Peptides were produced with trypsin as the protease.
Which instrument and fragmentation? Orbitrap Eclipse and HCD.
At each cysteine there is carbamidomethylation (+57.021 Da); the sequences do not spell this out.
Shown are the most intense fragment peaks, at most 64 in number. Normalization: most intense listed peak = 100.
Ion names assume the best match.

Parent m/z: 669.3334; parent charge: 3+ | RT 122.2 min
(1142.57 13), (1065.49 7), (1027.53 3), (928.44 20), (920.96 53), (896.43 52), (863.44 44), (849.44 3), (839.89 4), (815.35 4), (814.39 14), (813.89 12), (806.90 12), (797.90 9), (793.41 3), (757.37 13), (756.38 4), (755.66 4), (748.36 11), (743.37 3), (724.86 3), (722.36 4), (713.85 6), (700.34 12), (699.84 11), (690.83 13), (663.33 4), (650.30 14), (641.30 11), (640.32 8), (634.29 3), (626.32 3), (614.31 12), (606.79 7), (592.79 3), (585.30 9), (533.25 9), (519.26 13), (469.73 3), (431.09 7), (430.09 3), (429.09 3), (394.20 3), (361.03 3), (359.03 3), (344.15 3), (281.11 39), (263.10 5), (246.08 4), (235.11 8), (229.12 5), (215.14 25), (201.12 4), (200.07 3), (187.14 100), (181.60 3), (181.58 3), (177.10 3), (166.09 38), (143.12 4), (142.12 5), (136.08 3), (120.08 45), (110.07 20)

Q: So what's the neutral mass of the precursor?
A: The neutral mass is 2004.978 Da, from (m/z − 1.00728) × 3.

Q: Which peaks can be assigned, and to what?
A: 110.07 immonium H, 120.08 immonium F, 166.09 y1, 187.14 a2, 201.12 internal LD-CO, 215.14 b2, 229.12 internal LD, 235.11 internal FS, 263.10 y2-H2O, 281.11 y2, 344.15 internal LDD, 394.20 y3, 640.32 b11++, 663.33 p-H2O+++, 713.85 b12++, 724.86 y12++, 748.36 b13-H2O++, 757.37 b13++, 797.90 b14-H2O++, 806.90 b14++, 839.89 y14++, 863.44 b15++, 896.43 y15++, 920.96 b16++, 1027.53 b9, 1142.57 b10

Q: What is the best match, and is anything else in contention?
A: {"TILDDLRAEDHFSVIDF": "99%"}

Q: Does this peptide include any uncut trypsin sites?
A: 1, located after R7.

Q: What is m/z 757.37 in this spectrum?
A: The annotation at m/z 757.37 is b13++, which stands for the first 13 residues (TILDDLRAEDHFS), charge 2+.